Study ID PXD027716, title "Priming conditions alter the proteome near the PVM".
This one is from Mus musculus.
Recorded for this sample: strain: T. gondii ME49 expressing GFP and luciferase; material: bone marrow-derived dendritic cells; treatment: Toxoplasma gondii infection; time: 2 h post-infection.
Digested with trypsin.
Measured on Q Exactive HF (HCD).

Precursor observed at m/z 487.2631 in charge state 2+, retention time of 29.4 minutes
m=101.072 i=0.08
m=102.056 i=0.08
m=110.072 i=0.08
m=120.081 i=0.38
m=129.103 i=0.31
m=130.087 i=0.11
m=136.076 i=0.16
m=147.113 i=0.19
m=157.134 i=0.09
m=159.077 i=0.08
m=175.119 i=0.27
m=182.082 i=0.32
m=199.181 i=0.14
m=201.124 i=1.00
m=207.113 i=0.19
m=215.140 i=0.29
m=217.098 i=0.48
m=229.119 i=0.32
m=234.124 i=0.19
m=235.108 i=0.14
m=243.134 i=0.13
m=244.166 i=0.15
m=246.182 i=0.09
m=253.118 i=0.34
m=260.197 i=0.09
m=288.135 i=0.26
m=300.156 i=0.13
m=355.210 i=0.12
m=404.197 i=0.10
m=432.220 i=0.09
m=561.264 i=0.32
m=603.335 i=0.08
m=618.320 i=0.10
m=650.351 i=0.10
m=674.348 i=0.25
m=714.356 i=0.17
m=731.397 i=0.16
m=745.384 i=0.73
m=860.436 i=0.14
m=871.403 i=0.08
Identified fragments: {"y1": 147.113, "y2": 246.182, "y5": 603.335, "y6": 731.397, "y7": 860.436, "b2": 243.134, "y1-18": 129.103, "y1-17": 130.087, "a2": 215.140, "imm. Q": 101.072, "imm. E": 102.056}
Likeliest peptide: IEQLDEVK
Confidence: 99%
Next best: none in contention
Modified residues: none; Elemental formula: C42H72N10O16; Calculated mass: 972.5128 Da; Error: -1.2 ppm; Explained intensity: 20%; Backbone bonds with an ion: 5 of 7; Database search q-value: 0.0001; Precursor neutral mass: 972.512 Da; Residues whose order the peaks leave open: L4-E6
Further peaks fit a co-eluting peptide: DIAIEQER [z=2] - y1 175.119, b2 229.119, b3 300.156, y3 432.220, y4 561.264, y5 674.348, y6 745.384